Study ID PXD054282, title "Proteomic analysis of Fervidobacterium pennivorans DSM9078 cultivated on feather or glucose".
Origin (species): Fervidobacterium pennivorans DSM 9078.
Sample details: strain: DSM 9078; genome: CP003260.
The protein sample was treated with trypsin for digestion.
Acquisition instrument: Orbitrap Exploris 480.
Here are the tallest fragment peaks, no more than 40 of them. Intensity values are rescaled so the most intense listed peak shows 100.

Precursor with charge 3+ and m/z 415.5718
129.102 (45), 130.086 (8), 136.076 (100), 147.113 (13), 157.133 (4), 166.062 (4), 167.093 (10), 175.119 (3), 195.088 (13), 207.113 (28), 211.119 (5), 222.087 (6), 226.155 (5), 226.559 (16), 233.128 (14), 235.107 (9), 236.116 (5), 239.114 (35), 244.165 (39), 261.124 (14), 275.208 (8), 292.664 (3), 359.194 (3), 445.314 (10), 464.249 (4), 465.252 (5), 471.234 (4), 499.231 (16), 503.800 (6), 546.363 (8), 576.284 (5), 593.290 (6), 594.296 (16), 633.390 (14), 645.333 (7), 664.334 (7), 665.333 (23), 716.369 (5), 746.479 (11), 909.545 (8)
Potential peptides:
* THPYISTGLKK: 99%
Explained intensity: 59%; Protein match: Diaminopimelate decarboxylase (lysA, H9UAL9); Location: 156-166
Identified fragments:
129.102 45 y1-H2O
130.086 8 y1-NH3
136.076 100 imm(Y)
147.113 13 y1
157.133 4 ?
166.062 4 ?
167.093 10 ?
175.119 3 ?
195.088 13 ?
207.113 28 ?
211.119 5 a2
222.087 6 ?
226.155 5 ?
226.559 16 ?
233.128 14 int PY-CO
235.107 9 ?
236.116 5 ?
239.114 35 b2
244.165 39 ?
261.124 14 int PY
275.208 8 y2
292.664 3 ?
359.194 3 int ISTG
445.314 10 y4
464.249 4 ?
465.252 5 ?
471.234 4 a4
499.231 16 b4
503.800 6 y9++
546.363 8 y5
576.284 5 ?
593.290 6 ?
594.296 16 ?
633.390 14 y6
645.333 7 ?
664.334 7 ?
665.333 23 ?
716.369 5 ?
746.479 11 y7
909.545 8 y8